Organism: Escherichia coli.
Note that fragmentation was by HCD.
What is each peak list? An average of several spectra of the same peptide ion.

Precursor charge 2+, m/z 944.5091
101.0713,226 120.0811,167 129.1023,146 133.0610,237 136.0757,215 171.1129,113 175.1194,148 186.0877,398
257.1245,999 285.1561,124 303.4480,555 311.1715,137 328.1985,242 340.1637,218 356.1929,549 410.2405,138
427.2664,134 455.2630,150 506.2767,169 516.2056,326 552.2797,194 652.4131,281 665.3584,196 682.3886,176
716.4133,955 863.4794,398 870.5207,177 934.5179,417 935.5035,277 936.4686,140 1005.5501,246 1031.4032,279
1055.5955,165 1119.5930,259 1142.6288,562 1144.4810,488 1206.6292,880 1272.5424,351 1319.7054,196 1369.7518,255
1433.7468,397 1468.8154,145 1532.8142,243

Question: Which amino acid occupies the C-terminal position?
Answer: R = arginine.

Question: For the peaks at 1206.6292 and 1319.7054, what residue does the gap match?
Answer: gap=113.0762; residue=leucine or isoleucine (L/I); residue mass=113.0841

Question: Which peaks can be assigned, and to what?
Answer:
y1 +R	175.1194
y4 +LM[+15.9949]A	506.2767
y6 +PI	716.4133
y7 +F	863.4794
y8 +A	934.5179
y9 +A	1005.5501
y10 +N	1119.5930
y11 +S	1206.6292
y12 +I	1319.7054
y13 +N	1433.7468
y14 +V	1532.8142
b2 +GQ	186.0877
b3 +A	257.1245
b4 +V	356.1929
b5 +V	455.2630
b7 +NI	682.3886
y6-64	652.4131
y8-64	870.5207
y10-64	1055.5955
y11-64	1142.6288
y13-64	1369.7518
y14-64	1468.8154
b6-17	552.2797
b7-17	665.3584
a4	328.1985
a5	427.2664
precursor-18(2+)	935.5035
int AV	171.1129
imm(Q)	101.0713
imm(F)	120.0811

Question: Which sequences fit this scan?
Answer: GQAVVNISNAAFPILM[+15.9949]AR (near certain, 99%)

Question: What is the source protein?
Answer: Putative lipoprotein AcfD homolog (yghJ, P0CK95), residues 487 to 504.